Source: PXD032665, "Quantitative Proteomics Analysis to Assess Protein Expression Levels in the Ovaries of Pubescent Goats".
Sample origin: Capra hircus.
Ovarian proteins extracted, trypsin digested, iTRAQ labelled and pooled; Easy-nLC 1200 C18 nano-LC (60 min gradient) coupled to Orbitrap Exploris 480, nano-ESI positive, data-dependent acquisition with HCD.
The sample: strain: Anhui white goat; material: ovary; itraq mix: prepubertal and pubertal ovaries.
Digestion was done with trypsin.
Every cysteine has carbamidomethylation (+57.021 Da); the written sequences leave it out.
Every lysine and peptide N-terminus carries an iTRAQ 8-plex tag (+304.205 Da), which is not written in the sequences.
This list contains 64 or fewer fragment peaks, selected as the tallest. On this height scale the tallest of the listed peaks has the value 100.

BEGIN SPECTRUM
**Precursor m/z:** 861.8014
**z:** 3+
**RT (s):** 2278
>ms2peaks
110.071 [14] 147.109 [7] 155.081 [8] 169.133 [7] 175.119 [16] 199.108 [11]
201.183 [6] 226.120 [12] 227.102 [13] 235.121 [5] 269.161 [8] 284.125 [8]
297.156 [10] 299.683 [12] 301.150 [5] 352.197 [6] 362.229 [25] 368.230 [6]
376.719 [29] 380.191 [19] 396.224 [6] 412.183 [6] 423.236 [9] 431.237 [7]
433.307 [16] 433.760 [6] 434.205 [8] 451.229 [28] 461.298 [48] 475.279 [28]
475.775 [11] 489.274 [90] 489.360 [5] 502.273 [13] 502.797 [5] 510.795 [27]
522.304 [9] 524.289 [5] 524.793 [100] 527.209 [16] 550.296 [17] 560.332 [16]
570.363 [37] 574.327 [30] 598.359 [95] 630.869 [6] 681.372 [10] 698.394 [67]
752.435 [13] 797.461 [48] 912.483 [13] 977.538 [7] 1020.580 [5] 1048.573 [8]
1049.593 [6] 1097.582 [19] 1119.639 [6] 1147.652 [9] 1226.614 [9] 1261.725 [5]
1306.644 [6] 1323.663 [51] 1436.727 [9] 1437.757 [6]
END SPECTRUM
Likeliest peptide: GVHPGPQAVLPEGQDVPVAGAGAR - 99%
Elemental formula: C106[13C]7H183N34[15N]O34; Calculated monoisotopic mass: 2582.3872 Da; Matched intensity: 83%; Cleavages seen: 16 of 23; Neutral mass: 2582.382 Da; Order not shown by the fragments: P4-G5, P6-Q7, G13-Q14, P17-V18, G20-A23
Marked peaks:
175.119	y1
431.237	y5
502.273	y6
698.394	y8
797.461	y9
912.483	y10
1097.582	y12
1226.614	y13
1323.663	y14
1436.727	y15
362.229	b1
461.298	b2
598.359	b3
299.683	b3++
752.435	b5
376.719	b5++
977.538	b7
489.274	b7++
1048.573	b8
524.793	b8++
1147.652	b9
574.327	b9++
630.869	b10++
681.372	y8-NH3
1306.644	y14-NH3
433.307	a2
570.363	a3
1020.580	a8
155.081	internal-PG
199.108	internal-PE-CO
226.120	internal-PQ
227.102	internal-PE
284.125	internal-PEG
297.156	internal-PQA
380.191	internal-PGPQ
396.224	internal-PQAV
412.183	internal-PEGQ
451.229	internal-PGPQA
527.209	internal-PEGQD
550.296	internal-PGPQAV
110.071	H immonium